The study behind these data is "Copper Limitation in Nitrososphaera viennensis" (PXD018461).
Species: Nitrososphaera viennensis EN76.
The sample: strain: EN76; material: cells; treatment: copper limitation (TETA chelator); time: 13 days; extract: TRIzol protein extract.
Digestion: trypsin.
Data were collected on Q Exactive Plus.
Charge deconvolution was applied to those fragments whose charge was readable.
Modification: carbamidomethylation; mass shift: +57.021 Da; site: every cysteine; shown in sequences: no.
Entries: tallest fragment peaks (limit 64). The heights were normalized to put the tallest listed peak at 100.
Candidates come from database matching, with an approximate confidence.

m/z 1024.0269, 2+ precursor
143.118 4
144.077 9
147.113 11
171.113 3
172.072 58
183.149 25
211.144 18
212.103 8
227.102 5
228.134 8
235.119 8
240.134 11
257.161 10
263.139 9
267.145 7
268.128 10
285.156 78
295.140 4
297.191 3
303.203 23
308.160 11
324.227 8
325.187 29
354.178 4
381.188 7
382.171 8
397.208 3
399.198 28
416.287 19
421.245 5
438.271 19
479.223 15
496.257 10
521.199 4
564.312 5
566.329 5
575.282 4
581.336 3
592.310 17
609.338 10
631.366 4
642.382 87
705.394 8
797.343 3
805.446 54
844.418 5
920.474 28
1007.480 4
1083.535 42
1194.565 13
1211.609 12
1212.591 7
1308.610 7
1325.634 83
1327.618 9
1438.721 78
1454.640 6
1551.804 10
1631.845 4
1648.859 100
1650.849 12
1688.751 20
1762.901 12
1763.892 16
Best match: NGINPILNQYDYPELGVK (prob. 99%)
Molecular formula: C93H143N23O29
Monoisotopic mass: 2046.0422 Da
Explained intensity: 87%
Backbone bonds with an ion: 13 of 17
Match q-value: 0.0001
Organism: Nitrososphaera viennensis
Assigned peaks: 143.118 int(GI-CO) | 144.077 a2+ | 147.113 y1+ | 171.113 int(GI) | 172.072 b2+ | 183.149 int(PI-CO) | 211.144 int(PI) | 212.103 int(NP) | 227.102 int(PE) | 228.134 int(IN) | 257.161 a3+ | 267.145 b3-H2O+ | 268.128 b3-NH3+ | 285.156 b3+ | 303.203 y3+ | 324.227 int(PIL) | 325.187 int(INP) | 381.188 b4-H2O+ | 382.171 b4-NH3+ | 397.208 int(PELG) | 399.198 b4+ | 416.287 y4+ | 438.271 int(INPI) | 479.223 b5-NH3+ | 521.199 int(NQYD) | 566.329 int(PILNQ) | 581.336 a6+ | 592.310 b6-NH3+ | 609.338 b6+ | 642.382 y6+ | 705.394 b7-NH3+ | 805.446 y7+ | 920.474 y8+ | 1083.535 y9+ | 1194.565 y10-NH3+ | 1308.610 y11-NH3+ | 1325.634 y11+ | 1438.721 y12+ | 1551.804 y13+ | 1631.845 y14-NH3+ | 1648.859 y14+ | 1762.901 y15+ | 1763.892 y15+ iso1